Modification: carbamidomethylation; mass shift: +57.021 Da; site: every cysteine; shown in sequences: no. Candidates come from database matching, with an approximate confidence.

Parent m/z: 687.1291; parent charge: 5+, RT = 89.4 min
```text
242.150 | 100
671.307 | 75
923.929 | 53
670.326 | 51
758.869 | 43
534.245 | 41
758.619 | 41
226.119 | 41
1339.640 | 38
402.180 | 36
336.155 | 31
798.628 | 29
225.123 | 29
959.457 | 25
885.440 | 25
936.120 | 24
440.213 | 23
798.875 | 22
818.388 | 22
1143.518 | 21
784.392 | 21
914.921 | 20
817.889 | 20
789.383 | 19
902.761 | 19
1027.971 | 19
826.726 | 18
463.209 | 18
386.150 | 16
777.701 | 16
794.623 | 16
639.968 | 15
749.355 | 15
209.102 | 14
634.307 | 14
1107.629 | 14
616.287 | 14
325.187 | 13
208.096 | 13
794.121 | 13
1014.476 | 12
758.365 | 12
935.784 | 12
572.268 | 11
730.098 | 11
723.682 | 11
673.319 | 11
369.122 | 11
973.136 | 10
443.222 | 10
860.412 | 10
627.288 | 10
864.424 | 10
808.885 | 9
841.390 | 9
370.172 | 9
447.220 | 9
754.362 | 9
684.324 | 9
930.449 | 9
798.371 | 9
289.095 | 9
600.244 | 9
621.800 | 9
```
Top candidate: LQCPQVDLFYLHAPDHGTPVEETLHACQR
Match probability: 99%
Next best: nothing close
Mods: only the fixed ones; Chemical formula: C150H227N43O46S2; Monoisotopic mass: 3430.6187 Da; Error: -2.8 ppm; Matched intensity: 73%; Cleavages seen: 21 of 28; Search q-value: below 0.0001; Source protein: Aflatoxin B1 aldehyde reductase member 2 (AKR7A2, O43488); Protein's organism: Homo sapiens; Precursor neutral mass: 3430.609 Da; Residues the ladder does not order: L1-Q2, P4-Q5, Y10-L11, P14-D15, G17-T18, C27-R29
Fragment ions: 209.102: internal-HA, 225.123: b2-NH3, 226.119: internal-PQ, 242.150: b2, 289.095: internal-QC, 325.187: internal-PQV, 336.155: y5++, 386.150: internal-QCP, 402.180: b3, 440.213: internal-PQVD, 443.222: y7++, 447.220: y11+++, 463.209: y3, 534.245: y4, 572.268: y9++, 616.287: y16+++, 621.800: y10++, 627.288: b5, 639.968: y17+++, 670.326: y11++, 671.307: y5, 749.355: y13++, 777.701: y20+++, 784.392: y6, 808.885: y14-H2O++, 817.889: y14++, 818.388: y14++ isotope, 826.726: y21+++, 841.390: b7, 864.424: y22+++, 885.440: y7, 902.761: y23+++, 914.921: y16-H2O++, 923.929: y16++, 935.784: y24+++, 936.120: y24+++ isotope, 959.457: y17++, 1014.476: y8, 1027.971: y18++, 1143.518: y9, 1339.640: y11

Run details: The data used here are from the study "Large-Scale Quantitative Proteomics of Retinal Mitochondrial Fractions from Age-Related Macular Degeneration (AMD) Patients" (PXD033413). The analysed material came from Homo sapiens. The enzyme used for digestion was trypsin. Mass spectrometer used: Orbitrap Fusion Lumos.